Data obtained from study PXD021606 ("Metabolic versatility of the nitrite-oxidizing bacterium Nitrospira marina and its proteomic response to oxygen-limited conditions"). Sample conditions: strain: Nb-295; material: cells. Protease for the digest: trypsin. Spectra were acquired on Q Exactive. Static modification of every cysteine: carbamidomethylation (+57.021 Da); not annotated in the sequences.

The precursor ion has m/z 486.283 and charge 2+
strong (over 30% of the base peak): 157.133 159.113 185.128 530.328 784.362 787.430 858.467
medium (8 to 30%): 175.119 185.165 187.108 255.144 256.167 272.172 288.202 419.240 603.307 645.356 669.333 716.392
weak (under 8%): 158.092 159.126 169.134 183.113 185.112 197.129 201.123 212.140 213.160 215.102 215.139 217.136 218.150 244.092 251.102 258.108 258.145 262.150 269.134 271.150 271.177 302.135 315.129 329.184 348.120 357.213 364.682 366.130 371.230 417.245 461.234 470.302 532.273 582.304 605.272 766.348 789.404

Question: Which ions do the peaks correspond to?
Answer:
mz,ion
157.133,a2
158.092,y1-NH3
175.119,y1
185.128,b2
256.167,b3
258.108,internal AAD
271.177,y2-NH3
288.202,y2
417.245,y3
530.328,y4
645.356,y5
716.392,y6
787.430,y7
858.467,y8

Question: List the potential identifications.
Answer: IAAADLEIR
Probability: 99%

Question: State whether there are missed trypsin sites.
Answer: There are none.

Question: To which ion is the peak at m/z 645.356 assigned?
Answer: Ion: y5. m/z: 645.356. Corresponds to the last 5 residues (DLEIR), charge 1+.

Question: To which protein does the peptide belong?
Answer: Transcription-repair-coupling factor (mfd, A0A0K2GJ73, Nitrospira moscoviensis), residues 948 to 956 (other genes whose proteins hold it: 1).

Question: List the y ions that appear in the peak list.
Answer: y1, y2, y3, y4, y5, y6, y7 and y8.